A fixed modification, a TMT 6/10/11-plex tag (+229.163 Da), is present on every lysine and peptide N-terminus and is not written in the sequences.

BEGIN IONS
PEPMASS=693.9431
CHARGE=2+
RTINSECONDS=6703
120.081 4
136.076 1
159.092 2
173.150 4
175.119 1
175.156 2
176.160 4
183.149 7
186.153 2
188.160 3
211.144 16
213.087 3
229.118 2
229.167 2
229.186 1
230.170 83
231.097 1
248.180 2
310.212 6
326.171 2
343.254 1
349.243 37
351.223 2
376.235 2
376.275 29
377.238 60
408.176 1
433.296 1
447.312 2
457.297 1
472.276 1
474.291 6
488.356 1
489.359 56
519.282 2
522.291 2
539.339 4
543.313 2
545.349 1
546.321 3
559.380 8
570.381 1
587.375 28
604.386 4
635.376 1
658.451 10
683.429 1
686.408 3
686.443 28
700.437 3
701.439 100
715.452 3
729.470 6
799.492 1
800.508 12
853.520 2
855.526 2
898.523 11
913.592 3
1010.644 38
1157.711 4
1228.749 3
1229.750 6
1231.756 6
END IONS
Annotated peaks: 376.275 = y1 +K | 489.359 = y2 +I | 604.386 = y3 +D | 701.439 = y4 +P | 351.223 = y4 2+ | 800.508 = y5 +V | 913.592 = y6 +L | 457.297 = y6 2+ | 1010.644 = y7 +P | 377.238 = b1 +F | 474.291 = b2 +P | 587.375 = b3 +L | 686.443 = b4 +V | 898.523 = b6 +PD | 683.429 = y4-H2O | 349.243 = a1 | 559.380 = a3 | 658.451 = a4 | 183.149 = internal-PL-CO | 211.144 = internal-PL | 213.087 = internal-PD | 229.118 = internal-DI | 310.212 = internal-PLV | 326.171 = internal-PDI | 522.291 = internal-PLVPD | 635.376 = internal-PLVPDI | 120.081 = imm F | 230.170 = cleaved tag
Best hit: FPLVPDIK, confident
Modifications: only the fixed ones
Molecular formula: C62[13C]8H113N11[15N]2O15
Intensity explained: 86%
Cleavages seen: 7 of 7
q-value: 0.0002
Protein's organism: Drosophila melanogaster

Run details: Sample species: Drosophila melanogaster. Sample conditions: run type: fraction series; strain: w1118; material: thorax (skeletal muscle), male; mixed conditions: age 1 week and 8 weeks; fraction: 12. The peptides result from digestion with trypsin. Mass spectrometer Orbitrap Fusion, fragmentation HCD.